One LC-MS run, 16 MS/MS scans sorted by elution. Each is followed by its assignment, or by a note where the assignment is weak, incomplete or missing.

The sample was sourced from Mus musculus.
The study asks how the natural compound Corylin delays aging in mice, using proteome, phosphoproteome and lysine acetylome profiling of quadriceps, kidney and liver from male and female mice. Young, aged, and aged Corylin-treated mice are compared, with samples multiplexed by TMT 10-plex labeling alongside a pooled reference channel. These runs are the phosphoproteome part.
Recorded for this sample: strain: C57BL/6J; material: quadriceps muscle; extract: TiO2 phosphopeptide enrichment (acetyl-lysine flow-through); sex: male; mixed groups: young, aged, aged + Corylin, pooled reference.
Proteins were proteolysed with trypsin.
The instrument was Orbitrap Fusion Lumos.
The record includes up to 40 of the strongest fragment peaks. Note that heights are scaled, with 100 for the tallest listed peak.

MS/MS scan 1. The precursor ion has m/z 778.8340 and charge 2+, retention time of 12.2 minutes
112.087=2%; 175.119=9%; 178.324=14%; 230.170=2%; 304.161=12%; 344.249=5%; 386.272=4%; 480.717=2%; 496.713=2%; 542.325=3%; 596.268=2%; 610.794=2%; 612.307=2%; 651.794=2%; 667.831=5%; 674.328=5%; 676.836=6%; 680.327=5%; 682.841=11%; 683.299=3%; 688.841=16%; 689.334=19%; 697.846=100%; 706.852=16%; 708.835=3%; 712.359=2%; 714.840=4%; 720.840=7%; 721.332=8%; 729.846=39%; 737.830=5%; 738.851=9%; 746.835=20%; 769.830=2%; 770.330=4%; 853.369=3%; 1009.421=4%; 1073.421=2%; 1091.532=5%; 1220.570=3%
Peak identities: 175.119: y1, 304.161: y2, 596.268: y4, 683.299: y5, 770.330: y6, 386.272: b1, 853.369: y7-CH4SO, 1073.421: y9-H3PO4, 542.325: b3-H3PO4, 612.307: a3, 729.846: parent-H3PO4^2, 746.835: parent-CH4SO^2, 769.830: parent-H2O^2, 112.087: imm. R-NH3, 230.170: tag ion
Best candidate: (+229.16)-RS(+79.97)SM(+15.99)SSYEER (possible); or (+229.16)-RSS(+79.97)M(+15.99)SSYEER (possible)
These differ only in where the modification sits.

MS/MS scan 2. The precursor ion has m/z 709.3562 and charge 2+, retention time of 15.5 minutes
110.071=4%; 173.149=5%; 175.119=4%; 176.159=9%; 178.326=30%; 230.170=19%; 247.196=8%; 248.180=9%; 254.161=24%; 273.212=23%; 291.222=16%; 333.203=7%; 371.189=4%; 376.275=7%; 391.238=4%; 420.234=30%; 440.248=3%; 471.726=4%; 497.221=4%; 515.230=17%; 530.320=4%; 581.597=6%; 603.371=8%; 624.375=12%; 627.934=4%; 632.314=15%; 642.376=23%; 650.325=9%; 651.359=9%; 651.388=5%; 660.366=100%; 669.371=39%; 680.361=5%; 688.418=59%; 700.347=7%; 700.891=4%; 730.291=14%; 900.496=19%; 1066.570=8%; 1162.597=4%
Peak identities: no assignments
Best candidate: no peptide assigned

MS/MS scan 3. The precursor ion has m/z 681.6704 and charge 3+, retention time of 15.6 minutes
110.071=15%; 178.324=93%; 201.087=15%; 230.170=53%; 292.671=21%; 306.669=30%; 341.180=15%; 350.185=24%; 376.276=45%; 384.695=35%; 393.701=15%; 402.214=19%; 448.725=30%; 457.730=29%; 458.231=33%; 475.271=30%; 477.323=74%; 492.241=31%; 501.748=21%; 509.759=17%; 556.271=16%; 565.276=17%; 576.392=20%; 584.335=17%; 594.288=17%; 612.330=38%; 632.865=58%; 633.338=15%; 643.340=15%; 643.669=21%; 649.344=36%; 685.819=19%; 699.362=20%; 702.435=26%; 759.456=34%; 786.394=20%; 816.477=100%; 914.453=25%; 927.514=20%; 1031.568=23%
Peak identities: 376.276: y1, 477.323: y2, 576.392: y3, 475.271: b3, 612.330: b4, 306.669: b4^2, 699.362: b5, 350.185: b5^2, 786.394: b6, 393.701: b6^2, 914.453: b7, 457.730: b7^2, 565.276: b9^2, 702.435: y5-H3PO4, 759.456: y6-H3PO4, 816.477: y7-H3PO4, 1031.568: y9-H3PO4, 341.180: b5-H2O^2, 384.695: b6-H2O^2, 448.725: b7-H2O^2, 492.241: b8-H2O^2, 556.271: b9-H2O^2, 584.335: a4, 110.071: imm. H, 230.170: tag ion, 458.231: b7^2+i
Best candidate: (+229.16)-ASSHSSQSQGGGS(+79.97)VTK(+229.16) (likely); or (+229.16)-ASSHSSQS(+79.97)QGGGSVTK(+229.16) (unlikely)
These differ only in where the modification sits.

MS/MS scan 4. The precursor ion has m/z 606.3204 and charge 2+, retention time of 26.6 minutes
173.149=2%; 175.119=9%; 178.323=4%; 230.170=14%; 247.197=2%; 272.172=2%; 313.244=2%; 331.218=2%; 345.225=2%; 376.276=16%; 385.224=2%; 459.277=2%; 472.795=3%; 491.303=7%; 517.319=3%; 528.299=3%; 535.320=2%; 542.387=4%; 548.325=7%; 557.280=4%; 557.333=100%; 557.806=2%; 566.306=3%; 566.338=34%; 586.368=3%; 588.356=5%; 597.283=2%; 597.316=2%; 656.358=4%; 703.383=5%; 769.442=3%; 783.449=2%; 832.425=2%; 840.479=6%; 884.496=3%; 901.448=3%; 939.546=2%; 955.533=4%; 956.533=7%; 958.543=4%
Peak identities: 175.119: y1, 345.225: y3, 586.368: y5, 331.218: b1, 459.277: b2, 783.449: y7-H3PO4, 528.299: b3-H3PO4, 656.358: b4-H3PO4, 769.442: b5-H3PO4, 840.479: b6-H3PO4, 939.546: b7-H3PO4, 557.333: parent-H3PO4^2, 597.316: parent-H2O^2, 230.170: tag ion
Best candidate: (+229.16)-TQS(+79.97)QLAVR (confident)

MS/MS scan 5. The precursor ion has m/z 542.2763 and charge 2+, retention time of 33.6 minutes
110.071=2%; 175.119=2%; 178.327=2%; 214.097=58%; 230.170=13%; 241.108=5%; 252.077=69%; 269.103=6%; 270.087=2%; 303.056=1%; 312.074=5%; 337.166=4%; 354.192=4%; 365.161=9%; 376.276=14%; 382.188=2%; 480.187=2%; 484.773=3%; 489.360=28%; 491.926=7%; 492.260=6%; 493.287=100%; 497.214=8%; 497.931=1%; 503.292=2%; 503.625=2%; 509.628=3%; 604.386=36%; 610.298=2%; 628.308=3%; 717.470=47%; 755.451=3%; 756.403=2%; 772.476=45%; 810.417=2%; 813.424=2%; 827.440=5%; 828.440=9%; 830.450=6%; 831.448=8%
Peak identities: no assignments
Best candidate: no peptide assigned

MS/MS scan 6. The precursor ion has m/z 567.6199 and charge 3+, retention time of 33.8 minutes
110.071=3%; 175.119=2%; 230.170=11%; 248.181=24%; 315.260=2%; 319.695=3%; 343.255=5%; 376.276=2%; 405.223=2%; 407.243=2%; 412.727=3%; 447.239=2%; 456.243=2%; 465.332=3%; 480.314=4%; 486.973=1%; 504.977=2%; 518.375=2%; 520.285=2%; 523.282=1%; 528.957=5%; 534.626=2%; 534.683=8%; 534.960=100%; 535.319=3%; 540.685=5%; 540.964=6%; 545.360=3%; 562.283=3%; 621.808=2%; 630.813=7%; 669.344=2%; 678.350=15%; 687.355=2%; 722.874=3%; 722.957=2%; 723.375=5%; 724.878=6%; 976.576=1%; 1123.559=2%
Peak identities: no assignments
Best candidate: no peptide assigned

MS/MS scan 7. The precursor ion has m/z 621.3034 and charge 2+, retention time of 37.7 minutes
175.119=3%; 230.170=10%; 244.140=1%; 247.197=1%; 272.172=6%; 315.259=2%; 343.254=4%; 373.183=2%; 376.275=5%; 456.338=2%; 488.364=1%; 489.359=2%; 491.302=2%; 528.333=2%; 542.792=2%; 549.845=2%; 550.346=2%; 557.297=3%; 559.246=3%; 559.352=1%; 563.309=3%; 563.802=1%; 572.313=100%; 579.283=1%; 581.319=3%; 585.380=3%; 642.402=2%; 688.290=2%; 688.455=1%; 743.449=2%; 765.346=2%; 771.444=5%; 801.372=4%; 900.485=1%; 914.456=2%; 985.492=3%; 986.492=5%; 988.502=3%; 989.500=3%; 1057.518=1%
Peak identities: 175.119: y1, 343.254: b1, 456.338: b2, 585.380: b3, 642.402: b4, 771.444: b5, 900.485: b6, 244.140: y2-H3PO4, 373.183: y3-H3PO4, 559.246: y5-H3PO4, 688.290: y6-H3PO4, 801.372: y7-H3PO4, 315.259: a1, 743.449: a5, 572.313: parent-H3PO4^2, 230.170: tag ion
Best candidate: (+229.16)-LLEGEES(+79.97)R (probable)

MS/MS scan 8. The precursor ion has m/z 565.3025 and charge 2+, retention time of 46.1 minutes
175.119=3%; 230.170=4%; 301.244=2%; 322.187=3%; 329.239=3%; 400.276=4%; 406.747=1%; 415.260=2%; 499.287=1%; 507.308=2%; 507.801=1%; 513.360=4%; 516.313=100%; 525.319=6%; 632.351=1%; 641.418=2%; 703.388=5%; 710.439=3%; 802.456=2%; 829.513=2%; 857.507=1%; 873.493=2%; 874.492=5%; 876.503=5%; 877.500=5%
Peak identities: 175.119: y1, 322.187: y2, 329.239: b1, 400.276: b2, 513.360: b3, 641.418: b4, 632.351: y5-H3PO4, 703.388: y6-H3PO4, 710.439: b5-H3PO4, 857.507: b6-H3PO4, 301.244: a1, 516.313: parent-H3PO4^2, 230.170: tag ion
Best candidate: (+229.16)-VAIQS(+79.97)FR (probable)

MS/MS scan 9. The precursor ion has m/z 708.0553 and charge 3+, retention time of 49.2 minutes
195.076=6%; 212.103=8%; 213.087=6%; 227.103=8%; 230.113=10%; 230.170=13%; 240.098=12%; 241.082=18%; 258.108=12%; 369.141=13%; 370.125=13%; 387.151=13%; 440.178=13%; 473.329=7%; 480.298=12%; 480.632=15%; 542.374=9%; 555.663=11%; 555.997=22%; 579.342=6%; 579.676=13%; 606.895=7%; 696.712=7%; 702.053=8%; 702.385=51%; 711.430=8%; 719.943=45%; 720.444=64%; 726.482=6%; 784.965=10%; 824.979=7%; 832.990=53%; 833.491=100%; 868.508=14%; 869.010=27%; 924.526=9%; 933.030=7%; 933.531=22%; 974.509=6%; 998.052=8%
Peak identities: no assignments
Best candidate: no peptide assigned

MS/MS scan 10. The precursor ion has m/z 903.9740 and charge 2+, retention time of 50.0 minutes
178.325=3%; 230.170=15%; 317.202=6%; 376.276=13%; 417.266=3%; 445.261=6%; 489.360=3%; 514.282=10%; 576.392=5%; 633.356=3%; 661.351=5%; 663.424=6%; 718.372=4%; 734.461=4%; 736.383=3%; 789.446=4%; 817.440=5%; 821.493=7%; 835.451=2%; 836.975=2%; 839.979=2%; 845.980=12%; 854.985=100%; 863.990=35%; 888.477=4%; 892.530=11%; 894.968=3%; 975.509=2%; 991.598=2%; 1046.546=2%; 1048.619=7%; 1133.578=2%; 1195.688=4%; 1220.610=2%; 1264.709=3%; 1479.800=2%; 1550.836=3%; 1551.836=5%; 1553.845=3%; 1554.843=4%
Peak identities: 376.276: y1, 489.360: y2, 576.392: y3, 663.424: y4, 734.461: y5, 821.493: y6, 892.530: y7, 991.598: y8, 1048.619: y9, 1195.688: y10, 317.202: b1, 445.261: b2, 1264.709: y11-H3PO4, 514.282: b3-H3PO4, 661.351: b4-H3PO4, 718.372: b5-H3PO4, 817.440: b6-H3PO4, 888.477: b7-H3PO4, 975.509: b8-H3PO4, 1046.546: b9-H3PO4, 1133.578: b10-H3PO4, 1220.610: b11-H3PO4, 417.266: a2, 854.985: parent-H3PO4^2, 894.968: parent-H2O^2, 230.170: tag ion
Best candidate: (+229.16)-SQS(+79.97)FGVASASSIK(+229.16) (confident)

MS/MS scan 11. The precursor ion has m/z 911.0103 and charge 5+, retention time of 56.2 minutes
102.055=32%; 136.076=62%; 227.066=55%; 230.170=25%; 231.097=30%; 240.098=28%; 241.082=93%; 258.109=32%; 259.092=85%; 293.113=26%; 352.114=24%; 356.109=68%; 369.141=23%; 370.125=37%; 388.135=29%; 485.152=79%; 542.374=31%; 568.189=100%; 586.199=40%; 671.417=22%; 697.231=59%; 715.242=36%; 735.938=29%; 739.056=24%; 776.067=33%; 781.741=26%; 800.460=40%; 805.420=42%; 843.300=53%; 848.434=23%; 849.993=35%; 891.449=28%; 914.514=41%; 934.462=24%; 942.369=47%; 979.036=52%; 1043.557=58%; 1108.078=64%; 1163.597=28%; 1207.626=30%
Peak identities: no assignments
Best candidate: no peptide assigned

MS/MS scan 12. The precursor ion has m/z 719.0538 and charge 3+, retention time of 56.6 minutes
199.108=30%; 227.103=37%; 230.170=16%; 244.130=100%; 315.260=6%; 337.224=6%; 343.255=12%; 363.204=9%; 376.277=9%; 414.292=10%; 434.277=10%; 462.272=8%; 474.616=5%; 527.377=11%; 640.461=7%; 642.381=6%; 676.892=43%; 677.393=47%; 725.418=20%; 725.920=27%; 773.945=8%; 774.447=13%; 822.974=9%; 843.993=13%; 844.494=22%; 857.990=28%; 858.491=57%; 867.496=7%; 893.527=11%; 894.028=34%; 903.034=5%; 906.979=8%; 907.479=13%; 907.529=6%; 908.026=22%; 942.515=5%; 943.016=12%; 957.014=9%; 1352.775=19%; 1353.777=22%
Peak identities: no assignments
Best candidate: none found

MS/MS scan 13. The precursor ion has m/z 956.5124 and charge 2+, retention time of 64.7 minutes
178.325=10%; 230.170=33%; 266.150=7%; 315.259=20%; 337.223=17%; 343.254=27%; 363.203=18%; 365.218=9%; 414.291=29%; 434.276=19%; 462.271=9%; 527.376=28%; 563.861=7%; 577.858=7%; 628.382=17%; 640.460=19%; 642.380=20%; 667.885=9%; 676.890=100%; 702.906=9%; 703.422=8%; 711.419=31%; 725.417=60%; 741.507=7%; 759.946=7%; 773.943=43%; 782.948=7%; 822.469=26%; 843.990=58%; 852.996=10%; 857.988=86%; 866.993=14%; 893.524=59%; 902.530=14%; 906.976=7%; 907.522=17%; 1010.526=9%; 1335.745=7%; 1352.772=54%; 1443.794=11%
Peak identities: no assignments
Best candidate: no confident match

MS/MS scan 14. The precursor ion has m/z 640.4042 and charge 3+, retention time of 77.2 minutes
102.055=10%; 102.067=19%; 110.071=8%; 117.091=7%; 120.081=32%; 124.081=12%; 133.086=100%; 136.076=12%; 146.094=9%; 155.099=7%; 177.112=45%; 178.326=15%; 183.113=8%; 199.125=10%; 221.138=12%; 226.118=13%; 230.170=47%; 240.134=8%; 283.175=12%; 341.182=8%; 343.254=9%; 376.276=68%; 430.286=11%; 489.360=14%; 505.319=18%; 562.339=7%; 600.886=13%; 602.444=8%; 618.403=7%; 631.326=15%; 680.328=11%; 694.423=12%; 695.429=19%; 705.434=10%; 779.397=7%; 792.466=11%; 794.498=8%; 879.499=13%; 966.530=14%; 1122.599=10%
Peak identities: no assignments
Best candidate: unassigned

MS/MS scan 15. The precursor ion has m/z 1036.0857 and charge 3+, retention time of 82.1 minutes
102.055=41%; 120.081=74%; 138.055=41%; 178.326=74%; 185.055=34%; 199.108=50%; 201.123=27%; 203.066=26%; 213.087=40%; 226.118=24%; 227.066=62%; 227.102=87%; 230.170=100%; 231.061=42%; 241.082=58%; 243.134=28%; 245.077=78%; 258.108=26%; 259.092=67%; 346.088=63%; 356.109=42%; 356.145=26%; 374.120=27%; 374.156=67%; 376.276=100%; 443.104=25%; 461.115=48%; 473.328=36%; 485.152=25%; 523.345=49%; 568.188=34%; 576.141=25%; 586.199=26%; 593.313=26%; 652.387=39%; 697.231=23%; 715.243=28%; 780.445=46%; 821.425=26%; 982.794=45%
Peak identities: no assignments
Best candidate: no confident match

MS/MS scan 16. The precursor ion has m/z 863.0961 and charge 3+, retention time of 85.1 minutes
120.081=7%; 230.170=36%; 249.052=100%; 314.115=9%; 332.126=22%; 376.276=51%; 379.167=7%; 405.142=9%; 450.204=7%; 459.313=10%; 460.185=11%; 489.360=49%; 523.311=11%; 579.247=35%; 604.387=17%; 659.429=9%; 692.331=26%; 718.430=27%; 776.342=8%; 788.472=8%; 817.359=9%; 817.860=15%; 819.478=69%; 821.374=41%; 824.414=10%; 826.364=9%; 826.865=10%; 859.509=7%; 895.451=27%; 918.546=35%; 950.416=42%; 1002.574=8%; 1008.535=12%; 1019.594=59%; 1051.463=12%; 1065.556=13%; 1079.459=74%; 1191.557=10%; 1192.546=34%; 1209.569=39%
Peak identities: no assignments
Best candidate: not identified